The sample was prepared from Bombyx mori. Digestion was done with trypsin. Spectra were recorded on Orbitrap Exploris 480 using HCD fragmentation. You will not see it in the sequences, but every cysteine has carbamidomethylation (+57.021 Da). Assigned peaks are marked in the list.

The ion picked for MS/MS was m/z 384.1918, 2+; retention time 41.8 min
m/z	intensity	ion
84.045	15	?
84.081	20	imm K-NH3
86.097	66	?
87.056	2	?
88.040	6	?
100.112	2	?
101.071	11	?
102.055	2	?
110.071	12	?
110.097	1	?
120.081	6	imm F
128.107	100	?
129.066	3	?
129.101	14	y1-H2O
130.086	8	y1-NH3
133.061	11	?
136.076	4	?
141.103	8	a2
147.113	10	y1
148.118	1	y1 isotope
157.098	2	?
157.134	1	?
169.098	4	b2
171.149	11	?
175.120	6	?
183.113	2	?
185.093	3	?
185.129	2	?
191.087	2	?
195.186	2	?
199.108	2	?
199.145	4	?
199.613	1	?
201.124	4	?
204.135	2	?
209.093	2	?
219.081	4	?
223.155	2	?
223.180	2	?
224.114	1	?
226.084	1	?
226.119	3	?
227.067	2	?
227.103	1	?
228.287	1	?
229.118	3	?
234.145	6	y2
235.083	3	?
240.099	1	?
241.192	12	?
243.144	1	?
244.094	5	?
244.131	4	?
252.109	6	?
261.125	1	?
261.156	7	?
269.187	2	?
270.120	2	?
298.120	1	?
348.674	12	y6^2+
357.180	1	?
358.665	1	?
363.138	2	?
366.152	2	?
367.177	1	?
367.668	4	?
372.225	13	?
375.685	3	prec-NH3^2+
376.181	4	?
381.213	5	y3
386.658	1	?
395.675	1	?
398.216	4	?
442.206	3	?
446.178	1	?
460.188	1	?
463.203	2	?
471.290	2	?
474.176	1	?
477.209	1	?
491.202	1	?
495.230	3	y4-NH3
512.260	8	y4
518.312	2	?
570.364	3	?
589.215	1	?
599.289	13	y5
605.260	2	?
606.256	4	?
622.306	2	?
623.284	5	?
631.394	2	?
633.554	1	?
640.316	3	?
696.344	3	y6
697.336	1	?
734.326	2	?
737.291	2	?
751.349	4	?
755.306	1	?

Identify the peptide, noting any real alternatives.
APSMFSK
Confidence: secure

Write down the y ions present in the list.
y1, y2, y3, y4, y5 and y6.

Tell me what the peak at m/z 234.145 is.
m/z 234.145 corresponds to y2, i.e. the last 2 residues (SK), charge 1+.

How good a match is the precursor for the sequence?
Error in ppm: +0.9 (calculated m/z 384.1915).